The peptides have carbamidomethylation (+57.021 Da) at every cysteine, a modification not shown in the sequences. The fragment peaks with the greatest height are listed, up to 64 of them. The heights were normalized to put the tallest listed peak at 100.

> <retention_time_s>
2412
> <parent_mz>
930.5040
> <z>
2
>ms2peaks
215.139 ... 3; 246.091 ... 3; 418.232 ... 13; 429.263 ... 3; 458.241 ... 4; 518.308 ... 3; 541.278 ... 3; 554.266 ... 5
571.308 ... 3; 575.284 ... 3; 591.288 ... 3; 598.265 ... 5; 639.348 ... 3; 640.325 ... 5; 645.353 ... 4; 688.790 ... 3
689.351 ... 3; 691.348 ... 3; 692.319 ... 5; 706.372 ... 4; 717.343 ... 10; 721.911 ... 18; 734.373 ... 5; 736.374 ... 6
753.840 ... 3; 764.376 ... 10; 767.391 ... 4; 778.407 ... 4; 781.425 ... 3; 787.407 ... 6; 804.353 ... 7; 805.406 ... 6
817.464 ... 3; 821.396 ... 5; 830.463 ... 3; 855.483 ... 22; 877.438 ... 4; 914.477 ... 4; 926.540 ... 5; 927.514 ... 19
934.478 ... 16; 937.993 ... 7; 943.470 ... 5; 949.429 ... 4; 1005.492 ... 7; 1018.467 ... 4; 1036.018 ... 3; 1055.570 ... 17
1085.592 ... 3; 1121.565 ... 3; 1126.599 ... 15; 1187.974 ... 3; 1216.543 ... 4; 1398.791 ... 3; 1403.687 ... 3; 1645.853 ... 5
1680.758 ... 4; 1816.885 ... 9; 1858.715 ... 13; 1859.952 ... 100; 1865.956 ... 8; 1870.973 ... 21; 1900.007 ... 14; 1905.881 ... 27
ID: ITLENYAEAPIQVEAAK
Confidence in the match: good, 90%
Close rivals: none in contention
Error: +13.9 ppm; Share of listed intensity explained: 24%; Bonds covered: 8 of 16; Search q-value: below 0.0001; Organism: Flavobacterium johnsoniae; Measured neutral mass: 1858.993 Da; Order not shown by the fragments: I1-T2, L3-N5, P10-I11, Q12-V13, E14-K17
Fragment matches: y4 = 418.232; y6 = 645.353; y8 = 855.483; y9 = 926.540; y10 = 1055.570; y11 = 1126.599; y15 = 1645.853; b2 = 215.139; b5 = 571.308; b6 = 734.373; b7 = 805.406; b9 = 1005.492; b6-NH3 = 717.343; b7-H2O = 787.407; a6 = 706.372

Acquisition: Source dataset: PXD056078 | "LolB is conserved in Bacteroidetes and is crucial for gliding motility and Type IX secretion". The sample comes from Flavobacterium johnsoniae. The peptides result from digestion with trypsin. What were the spectra measured on? timsTOF Pro.